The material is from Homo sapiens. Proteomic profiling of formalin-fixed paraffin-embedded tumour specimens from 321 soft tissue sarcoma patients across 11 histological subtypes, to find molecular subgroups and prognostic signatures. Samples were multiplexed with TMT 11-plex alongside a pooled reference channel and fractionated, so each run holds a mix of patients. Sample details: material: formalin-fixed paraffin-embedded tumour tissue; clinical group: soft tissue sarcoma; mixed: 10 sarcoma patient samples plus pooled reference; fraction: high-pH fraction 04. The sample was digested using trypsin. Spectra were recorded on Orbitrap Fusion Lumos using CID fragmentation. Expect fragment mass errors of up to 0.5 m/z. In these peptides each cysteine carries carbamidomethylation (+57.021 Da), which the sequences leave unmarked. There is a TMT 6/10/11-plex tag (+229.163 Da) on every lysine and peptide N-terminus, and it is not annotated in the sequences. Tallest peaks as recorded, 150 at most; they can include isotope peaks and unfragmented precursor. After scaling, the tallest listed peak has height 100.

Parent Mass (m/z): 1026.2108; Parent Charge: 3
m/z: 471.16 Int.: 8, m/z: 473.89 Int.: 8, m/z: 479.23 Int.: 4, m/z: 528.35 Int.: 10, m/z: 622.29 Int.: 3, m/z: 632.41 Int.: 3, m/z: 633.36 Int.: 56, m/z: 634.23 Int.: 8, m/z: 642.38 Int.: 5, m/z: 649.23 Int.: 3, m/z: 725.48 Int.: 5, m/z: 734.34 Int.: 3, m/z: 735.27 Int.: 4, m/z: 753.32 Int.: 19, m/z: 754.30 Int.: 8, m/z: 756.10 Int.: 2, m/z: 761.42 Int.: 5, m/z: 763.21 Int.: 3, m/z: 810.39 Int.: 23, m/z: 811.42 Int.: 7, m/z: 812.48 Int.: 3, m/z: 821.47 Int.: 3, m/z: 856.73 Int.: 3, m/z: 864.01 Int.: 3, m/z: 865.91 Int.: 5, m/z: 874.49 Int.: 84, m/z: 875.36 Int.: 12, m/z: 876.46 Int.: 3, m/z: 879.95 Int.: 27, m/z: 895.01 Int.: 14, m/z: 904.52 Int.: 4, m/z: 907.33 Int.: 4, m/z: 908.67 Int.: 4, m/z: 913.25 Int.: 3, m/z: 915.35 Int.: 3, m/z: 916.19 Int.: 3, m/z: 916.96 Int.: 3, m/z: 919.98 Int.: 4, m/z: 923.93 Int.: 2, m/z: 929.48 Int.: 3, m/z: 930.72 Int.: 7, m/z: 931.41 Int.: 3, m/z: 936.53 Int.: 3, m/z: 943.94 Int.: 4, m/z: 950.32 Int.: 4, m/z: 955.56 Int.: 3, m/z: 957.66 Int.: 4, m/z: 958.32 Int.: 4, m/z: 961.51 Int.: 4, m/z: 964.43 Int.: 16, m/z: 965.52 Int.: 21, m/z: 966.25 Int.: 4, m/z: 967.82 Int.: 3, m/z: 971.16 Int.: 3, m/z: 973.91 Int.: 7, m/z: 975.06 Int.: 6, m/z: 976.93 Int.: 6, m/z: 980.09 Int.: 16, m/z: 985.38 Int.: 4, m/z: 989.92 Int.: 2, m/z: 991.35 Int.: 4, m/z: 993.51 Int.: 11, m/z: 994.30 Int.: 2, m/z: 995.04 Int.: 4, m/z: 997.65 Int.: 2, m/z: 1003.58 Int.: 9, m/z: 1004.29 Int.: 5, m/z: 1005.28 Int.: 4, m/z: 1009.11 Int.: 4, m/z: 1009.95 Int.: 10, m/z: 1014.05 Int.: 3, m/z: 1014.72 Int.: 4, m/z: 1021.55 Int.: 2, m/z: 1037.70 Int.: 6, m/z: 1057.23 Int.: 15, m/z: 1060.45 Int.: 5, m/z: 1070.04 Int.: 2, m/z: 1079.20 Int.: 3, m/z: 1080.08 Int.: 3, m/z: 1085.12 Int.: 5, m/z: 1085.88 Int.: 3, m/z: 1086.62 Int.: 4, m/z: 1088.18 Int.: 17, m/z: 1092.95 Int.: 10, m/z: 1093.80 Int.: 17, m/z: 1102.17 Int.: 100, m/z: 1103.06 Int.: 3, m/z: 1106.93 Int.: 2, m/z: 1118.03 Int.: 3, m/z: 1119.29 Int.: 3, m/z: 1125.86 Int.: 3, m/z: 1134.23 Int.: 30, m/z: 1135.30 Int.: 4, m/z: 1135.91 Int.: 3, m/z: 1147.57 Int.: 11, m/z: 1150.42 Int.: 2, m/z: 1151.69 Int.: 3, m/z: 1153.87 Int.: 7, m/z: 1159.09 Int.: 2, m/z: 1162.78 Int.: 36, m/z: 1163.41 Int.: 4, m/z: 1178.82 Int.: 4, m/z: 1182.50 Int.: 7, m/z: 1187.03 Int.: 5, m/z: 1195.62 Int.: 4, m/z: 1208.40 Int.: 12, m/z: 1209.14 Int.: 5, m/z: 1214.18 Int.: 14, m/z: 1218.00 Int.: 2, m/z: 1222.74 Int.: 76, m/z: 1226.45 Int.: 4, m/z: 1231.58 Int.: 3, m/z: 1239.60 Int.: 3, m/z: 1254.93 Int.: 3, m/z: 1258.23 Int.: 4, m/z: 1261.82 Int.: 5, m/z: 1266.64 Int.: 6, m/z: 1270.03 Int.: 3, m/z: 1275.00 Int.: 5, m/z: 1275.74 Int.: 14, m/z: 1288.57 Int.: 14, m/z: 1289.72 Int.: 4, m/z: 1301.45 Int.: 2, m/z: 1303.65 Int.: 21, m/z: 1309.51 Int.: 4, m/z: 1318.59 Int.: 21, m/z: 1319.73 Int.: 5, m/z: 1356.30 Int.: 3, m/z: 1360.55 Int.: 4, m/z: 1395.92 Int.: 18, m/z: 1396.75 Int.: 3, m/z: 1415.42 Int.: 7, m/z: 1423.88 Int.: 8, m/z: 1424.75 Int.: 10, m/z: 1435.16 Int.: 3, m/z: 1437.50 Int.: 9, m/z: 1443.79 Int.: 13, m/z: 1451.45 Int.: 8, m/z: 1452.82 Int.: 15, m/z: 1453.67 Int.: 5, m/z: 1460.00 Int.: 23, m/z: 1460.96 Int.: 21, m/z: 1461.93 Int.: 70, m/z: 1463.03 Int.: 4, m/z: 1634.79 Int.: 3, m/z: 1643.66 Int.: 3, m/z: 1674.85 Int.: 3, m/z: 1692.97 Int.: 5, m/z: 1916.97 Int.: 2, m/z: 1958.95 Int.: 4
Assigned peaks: 633.36: y4 | 761.42: y6 +GA | 874.49: y7 +P[Oxidation] | 1003.58: y8 +E | 1060.45: y9 +G | 1147.57: y10 +S | 1318.59: y12 +GN | 895.01: y14^2 +P[Oxidation]K | 1958.95: y16 +P[Oxidation]G | 980.09: y16^2 | 1057.23: y18^2 +GP | 1134.23: y20^2 +PG | 1162.78: y21^2 +G | 1303.65: y24^2 +GPQ | 1395.92: y26^2 +PS | 471.16: b3 +GPS | 528.35: b4 +G | 753.32: b6 +PQ | 810.39: b7 +G | 964.43: b9 +PG | 1021.55: b10 +G | 1231.58: b12 +PP[Oxidation] | 1288.57: b13 +G | 879.95: b15^2 +P[Oxidation]K | 965.52: b17^2 +GN | 1102.17: b20^2 +SGE | 1187.03: b22^2 +P[Oxidation]G | 1222.74: b23^2 +A | 1092.95: b20-18^2 | 993.51: a10 | 634.23: y4 13C | 754.30: b6 13C | 811.42: b7 13C | 875.36: y7 13C | 1289.72: b13 13C | 1319.73: y12 13C
Peptide: GPSGPQGPGGPP[Oxidation]GP[Oxidation]KGNSGEP[Oxidation]GAP[Oxidation]GSK
How sure: more likely than not